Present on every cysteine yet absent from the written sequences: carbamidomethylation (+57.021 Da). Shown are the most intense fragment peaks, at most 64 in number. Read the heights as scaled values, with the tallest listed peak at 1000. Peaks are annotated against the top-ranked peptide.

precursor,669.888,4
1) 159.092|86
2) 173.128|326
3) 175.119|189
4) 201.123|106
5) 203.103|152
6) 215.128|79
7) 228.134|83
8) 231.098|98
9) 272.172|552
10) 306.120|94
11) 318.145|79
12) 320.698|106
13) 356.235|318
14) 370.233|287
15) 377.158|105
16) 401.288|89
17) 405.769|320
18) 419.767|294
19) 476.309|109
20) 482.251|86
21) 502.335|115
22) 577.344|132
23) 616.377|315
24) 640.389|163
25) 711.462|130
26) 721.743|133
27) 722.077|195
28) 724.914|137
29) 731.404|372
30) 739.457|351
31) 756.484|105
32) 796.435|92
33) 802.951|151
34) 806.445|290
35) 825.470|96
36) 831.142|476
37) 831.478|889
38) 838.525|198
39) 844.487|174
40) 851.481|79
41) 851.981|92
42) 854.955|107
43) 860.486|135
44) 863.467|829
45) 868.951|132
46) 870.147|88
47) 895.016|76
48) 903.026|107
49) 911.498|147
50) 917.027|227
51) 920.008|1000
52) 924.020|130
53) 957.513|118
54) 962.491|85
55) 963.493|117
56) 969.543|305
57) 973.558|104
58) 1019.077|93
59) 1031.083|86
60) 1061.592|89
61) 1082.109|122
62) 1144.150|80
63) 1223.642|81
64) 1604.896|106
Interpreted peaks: 920.008 -> y15(2+) | 831.478 -> y21(3+) isotope | 863.467 -> y14(2+) | 831.142 -> y21(3+) | 731.404 -> y6 | 739.457 -> b7 | 616.377 -> y5 | 969.543 -> y16(2+) | 419.767 -> b8(2+) | 806.445 -> y13(2+) | 370.233 -> b7(2+) | 917.027 -> b16(2+) | 838.525 -> b8 | 175.119 -> y1 | 844.487 -> y7 | 640.389 -> b6 | 911.498 -> y15-NH3(2+) | 724.914 -> y12(2+) | 860.486 -> b15(2+) | 711.462 -> a7 | 502.335 -> y4 | 476.309 -> b9(2+) | 854.955 -> y14-NH3(2+) | 320.698 -> b6(2+) | 1019.077 -> y17(2+) | 851.981 -> b15-H2O(2+) isotope | 401.288 -> y3 | 1031.083 -> b18(2+) | 228.134 -> internal QV | 851.481 -> b15-H2O(2+)
Best match: GKGRIQVVLNYARYTLLDNTLLR
Match confidence: 99%
Next best: none
Matched intensity: 62% | Cleavages seen: 14 of 22 | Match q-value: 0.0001 | Neutral mass: 2675.523 Da | Residues whose order the peaks leave open: G1-K2, G3-Q6, A12-T15

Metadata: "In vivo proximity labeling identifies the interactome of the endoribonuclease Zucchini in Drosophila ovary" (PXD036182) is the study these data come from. Sampled organism(s): Drosophila melanogaster. Experimental condition: material: ovary; genotype: transgenic Zucchini-TurboID; treatment: bait: Zucchini-TurboID; extract: streptavidin-enriched biotinylated peptides. Enzymatic digestion was performed using trypsin. Setup: Orbitrap Eclipse, HCD.